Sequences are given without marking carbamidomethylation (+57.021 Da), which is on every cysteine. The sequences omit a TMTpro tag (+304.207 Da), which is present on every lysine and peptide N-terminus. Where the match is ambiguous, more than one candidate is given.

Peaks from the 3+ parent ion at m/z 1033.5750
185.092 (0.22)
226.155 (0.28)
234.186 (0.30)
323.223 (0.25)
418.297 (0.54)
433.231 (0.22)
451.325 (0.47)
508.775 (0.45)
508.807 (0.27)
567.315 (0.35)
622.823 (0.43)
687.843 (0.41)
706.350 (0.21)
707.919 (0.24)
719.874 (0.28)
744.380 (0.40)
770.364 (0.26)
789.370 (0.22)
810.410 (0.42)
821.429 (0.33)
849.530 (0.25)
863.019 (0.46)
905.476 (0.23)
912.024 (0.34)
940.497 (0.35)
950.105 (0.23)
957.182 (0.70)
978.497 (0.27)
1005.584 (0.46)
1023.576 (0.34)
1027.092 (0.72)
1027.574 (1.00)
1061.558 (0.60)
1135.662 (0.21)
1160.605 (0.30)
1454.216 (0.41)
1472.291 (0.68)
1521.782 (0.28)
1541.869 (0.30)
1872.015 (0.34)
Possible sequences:
1. FDWGPAPPTTFKPNSPDLAK: highly likely, 90%
Mods: only the fixed ones | Theoretical neutral mass: 3097.7058 Da | Precursor mass error: -0.9 ppm | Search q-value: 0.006 | Protein's organism: Homo sapiens | Measured neutral mass: 3097.703 Da
Fragment ions: 451.325 -> y1 +K | 863.019 -> y10^2+ | 567.315 -> b2 +FD | 810.410 -> b4 +WG | 978.497 -> b6 +PA | 1521.782 -> b11 | 1027.574 -> precursor-18^3+

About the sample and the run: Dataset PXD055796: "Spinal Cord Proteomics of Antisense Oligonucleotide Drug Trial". Sampled organism(s): Homo sapiens. Recorded for this sample: run type: fraction series; material: spinal cord tissue; extract: high-pH reversed-phase peptide fraction; fraction: 24. The protein sample was treated with trypsin for digestion. Fragmentation by HCD; spectra measured on Orbitrap Astral.